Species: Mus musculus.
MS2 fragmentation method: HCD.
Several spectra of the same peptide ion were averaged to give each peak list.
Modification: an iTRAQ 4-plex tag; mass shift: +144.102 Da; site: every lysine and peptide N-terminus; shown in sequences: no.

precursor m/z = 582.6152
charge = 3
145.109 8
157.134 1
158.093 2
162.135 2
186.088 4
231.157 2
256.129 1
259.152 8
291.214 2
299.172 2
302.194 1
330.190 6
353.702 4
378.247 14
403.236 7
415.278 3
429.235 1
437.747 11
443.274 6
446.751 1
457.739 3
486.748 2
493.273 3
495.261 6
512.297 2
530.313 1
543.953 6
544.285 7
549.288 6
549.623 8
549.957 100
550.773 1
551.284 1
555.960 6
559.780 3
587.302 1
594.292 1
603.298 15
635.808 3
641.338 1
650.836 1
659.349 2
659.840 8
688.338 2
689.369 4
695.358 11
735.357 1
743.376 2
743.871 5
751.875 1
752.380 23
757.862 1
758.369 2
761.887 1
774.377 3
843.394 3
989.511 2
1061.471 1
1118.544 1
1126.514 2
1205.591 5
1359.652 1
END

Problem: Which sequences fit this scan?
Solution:
1) NALSEDS[+79.9663]VGRDSK | near certain, 99%

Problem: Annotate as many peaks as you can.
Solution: 145.109 cleaved tag, 231.157 a1, 259.152 b1, 291.214 y1, 302.194 a2, 330.190 b2, 353.702 y5²⁺, 378.247 y2, 403.236 y6²⁺, 415.278 a3, 437.747 y7-H3PO4²⁺, 443.274 b3, 493.273 y3, 495.261 y8-H3PO4²⁺, 512.297 b4-H2O, 549.957 p-H3PO4³⁺, 559.780 y9-H3PO4²⁺, 603.298 y10-H3PO4²⁺, 635.808 b11-H3PO4²⁺, 641.338 b5-H2O, 659.349 b5, 659.840 y11-H3PO4²⁺, 689.369 y5-NH3, 695.358 y12-H3PO4²⁺, 774.377 b6, 843.394 b7-H3PO4, 989.511 y8-H3PO4, 1205.591 y10-H3PO4

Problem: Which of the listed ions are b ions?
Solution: b1, b2, b3, b5 and b6.

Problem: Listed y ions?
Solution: y1, y2, y3, y5 and y6.